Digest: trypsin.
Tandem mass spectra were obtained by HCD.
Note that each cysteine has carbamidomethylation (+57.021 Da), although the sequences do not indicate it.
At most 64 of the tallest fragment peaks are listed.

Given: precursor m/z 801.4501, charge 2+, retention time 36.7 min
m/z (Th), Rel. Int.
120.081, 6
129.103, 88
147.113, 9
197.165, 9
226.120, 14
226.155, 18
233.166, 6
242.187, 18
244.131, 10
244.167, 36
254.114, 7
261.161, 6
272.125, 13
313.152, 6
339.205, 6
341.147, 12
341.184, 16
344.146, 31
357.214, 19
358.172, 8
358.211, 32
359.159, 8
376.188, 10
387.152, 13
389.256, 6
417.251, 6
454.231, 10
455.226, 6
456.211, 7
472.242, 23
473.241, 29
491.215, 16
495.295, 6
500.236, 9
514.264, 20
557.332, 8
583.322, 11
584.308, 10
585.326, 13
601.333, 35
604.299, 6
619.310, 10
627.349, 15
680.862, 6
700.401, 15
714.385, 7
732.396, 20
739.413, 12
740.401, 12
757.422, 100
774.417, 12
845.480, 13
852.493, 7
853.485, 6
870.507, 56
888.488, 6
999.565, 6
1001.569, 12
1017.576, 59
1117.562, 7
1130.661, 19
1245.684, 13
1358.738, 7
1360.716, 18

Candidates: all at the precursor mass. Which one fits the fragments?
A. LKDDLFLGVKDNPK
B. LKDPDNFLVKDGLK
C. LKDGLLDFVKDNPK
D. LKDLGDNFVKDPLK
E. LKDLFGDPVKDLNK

(A)
The number of matched b and y ions is 21 for A, 7 for B, 13 for C, 6 for D and 7 for E.

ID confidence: 0.99
Explained peaks: 757.42 (y7) | 129.10 (y1-18) | 1017.58 (y9) | 870.51 (y8) | 244.17 (y2) | 601.33 (y5) | 358.21 (y3) | 344.15 (internal DDL) | 473.24 (y4) | 472.24 (b4) | 732.40 (b6) | 357.21 (b3) | 1130.66 (y10) | 1360.72 (y12) | 226.16 (y2-18) | 242.19 (b2) | 341.18 (y3-17) | 491.22 (internal DDLF) | 700.40 (y6) | 845.48 (b7) | 1245.68 (y11) | 585.33 (b5) | 739.41 (y7-18) | 1001.57 (b9) | 740.40 (y7-17) | 583.32 (y5-18) | 454.23 (b4-18) | 244.13 (internal KD) | 584.31 (y5-17) | 376.19 (internal DLF) | 147.11 (y1) | 557.33 (a5) | 359.16 (internal KDD) | 358.17 (internal KDN) | 852.49 (y8-18) | 1358.74 (b12) | 456.21 (y4-17) | 714.39 (b6-18) | 120.08 (immonium F) | 261.16 (internal LF) | 999.57 (y9-18) | 233.17 (internal LF-28) | 455.23 (y4-18) | 853.49 (y8-17) | 417.25 (internal FLGV) | 339.21 (b3-18) | 680.86 (y12^2)